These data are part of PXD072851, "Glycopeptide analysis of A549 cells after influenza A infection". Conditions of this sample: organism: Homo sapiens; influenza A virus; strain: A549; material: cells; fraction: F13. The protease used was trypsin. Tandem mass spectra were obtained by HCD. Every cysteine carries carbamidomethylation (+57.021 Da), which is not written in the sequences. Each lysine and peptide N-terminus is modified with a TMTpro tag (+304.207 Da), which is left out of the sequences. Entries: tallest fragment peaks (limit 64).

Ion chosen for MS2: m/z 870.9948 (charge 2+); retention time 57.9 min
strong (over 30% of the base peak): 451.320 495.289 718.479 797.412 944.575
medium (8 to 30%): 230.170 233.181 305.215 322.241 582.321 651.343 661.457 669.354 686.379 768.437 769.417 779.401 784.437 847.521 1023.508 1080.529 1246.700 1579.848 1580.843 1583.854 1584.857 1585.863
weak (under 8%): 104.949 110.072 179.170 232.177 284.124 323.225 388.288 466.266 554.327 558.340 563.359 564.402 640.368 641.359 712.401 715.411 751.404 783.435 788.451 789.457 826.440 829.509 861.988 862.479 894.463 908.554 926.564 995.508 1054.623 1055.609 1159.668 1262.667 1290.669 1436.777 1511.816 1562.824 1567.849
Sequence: W[+3.9949]SSQPEGPLK 90%
Formula: C66[13C]14H127N15[15N]4O23
Precursor mass error: +2.7 ppm
Share of listed intensity explained: 68%
Bond coverage: 9 of 9
Protein: Protein AHNAK2 (AHNAK2, Q8IVF2)
Taxon: Homo sapiens
Precursor neutral mass: 1739.975 Da
Residues the ladder does not order: none
Matched peaks: 451.320 (y1 +K); 564.402 (y2 +L); 661.457 (y3 +P); 718.479 (y4 +G); 847.521 (y5 +E); 944.575 (y6 +P); 1159.668 (y8 +SQ); 1246.700 (y9 +S); 495.289 (b1 +W[+3.9949]); 582.321 (b2 +S); 669.354 (b3 +S); 797.412 (b4 +Q); 894.463 (b5 +P); 1023.508 (b6 +E); 1080.529 (b7 +G); 1290.669 (b9 +PL); 829.509 (y5-H2O); 926.564 (y6-H2O); 1054.623 (y7-H2O); 1055.609 (y7-NH3); 651.343 (b3-H2O); 779.401 (b4-H2O); 554.327 (a2); 641.359 (a3); 769.417 (a4); 995.508 (a6); 1262.667 (a9); 861.988 (precursor-H2O²⁺); 862.479 (precursor-NH3²⁺); 284.124 (internal PEG); 305.215 (intact tag)